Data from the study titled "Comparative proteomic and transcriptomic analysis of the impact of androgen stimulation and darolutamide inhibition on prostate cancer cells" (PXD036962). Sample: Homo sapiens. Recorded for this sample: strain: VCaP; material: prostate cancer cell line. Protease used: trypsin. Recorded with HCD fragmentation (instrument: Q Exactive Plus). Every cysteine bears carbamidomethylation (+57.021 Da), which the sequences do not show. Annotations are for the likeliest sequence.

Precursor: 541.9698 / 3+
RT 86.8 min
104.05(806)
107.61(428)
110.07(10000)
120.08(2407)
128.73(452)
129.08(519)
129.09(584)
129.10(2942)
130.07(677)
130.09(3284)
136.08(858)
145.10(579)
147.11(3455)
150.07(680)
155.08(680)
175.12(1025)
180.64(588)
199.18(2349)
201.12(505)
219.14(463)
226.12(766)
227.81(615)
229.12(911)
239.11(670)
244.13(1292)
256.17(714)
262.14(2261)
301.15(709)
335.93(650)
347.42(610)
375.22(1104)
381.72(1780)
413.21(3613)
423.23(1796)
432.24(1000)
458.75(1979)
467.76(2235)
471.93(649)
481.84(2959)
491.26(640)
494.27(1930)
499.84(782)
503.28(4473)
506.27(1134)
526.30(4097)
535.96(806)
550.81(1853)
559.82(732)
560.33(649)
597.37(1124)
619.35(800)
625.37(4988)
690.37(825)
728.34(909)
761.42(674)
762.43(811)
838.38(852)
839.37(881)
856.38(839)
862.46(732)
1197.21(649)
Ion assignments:
147.11 y1 +K
262.14 y2 +D
375.22 y3 +L
506.27 y4 +M
619.35 y5 +L
761.42 y7 +AA
862.46 y8 +T
413.21 b3 +[Formyl]-RLD
526.30 b4 +L
625.37 b5 +V
762.43 b6 +H
381.72 b6++
432.24 b7++ +T
467.76 b8++ +A
503.28 b9++ +A
559.82 b10++ +L
129.10 y1-H2O
130.09 y1-NH3
244.13 y2-H2O
491.26 y9-H2O++
423.23 b7-H2O++
458.75 b8-H2O++
494.27 b9-H2O++
550.81 b10-H2O++
597.37 a5
535.96 prec-H2O+++
201.12 internal LD-CO
229.12 internal LD
239.11 internal HT
256.17 internal AAL
104.05 imm(M)
110.07 imm(H)
Interpretation: [Formyl]-RLDLVHTAALMLDK (85%)
Mods: formylation on the N-terminus; Matched intensity: 72%; Cleavages seen: 11 of 13; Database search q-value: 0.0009; Source protein: U5 small nuclear ribonucleoprotein 200 kDa helicase (SNRNP200, O75643); Location: 953-966; Species: Homo sapiens; Precursor neutral mass: 1622.888 Da; Residues whose order the peaks leave open: R1-D3